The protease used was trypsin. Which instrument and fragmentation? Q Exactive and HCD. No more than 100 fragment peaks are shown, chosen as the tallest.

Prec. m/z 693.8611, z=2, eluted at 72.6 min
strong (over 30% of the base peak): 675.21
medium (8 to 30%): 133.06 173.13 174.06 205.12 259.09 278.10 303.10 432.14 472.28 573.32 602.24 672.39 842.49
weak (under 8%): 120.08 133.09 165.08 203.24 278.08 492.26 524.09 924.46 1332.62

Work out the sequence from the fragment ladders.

The 2+ precursor at m/z 693.8611 corresponds to a neutral mass of 1385.708 Da.

y-ion ladder, read starting at the C-terminus, from H2O plus a proton (19.018):
y(n) 472.28: +453.26 = a gap of unknown composition
y(n) 573.32: +101.04 = T
y(n) 672.39: +99.07 = V
y(n) 842.49: +170.10 = tentatively A + V, or G + L/I, order unknown
What is left from the last y ion to MH+: 544.22 = a gap of unknown composition

b series, N-terminal residue first, counted from a proton (1.007):
b1 174.06: +173.05 = M with the terminal +42.01
b2 303.10: +129.04 = E
b3 432.14: +129.04 = E
b5 602.24: +170.10 = tentatively A + V, or G + L/I, order unknown

Between the cleavages of b 432.14 and y 842.49, by the precursor mass: 113.09 = L/I
Between the cleavages of b 602.24 and y 842.49, by the precursor mass: 57.01 = G
Between the cleavages of b 602.24 and y 672.39, by the precursor mass: 113.09 = L/I

So far the sequence reads [Acetyl]-MEELGLVT<453.26>, with masses in place of the unread parts. L is written for L/I.

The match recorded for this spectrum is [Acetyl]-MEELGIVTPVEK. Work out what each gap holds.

Gap 453.26 -> PVEK (453.259)
Whole peptide: calculated 1385.711 Da, measured 1385.708.

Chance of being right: 99%
Assignments: y8 (842.49), b3 (432.14), y4 (472.28), y6 (672.39), b2 (303.10), y5 (573.32), b1 (174.06), b5 (602.24)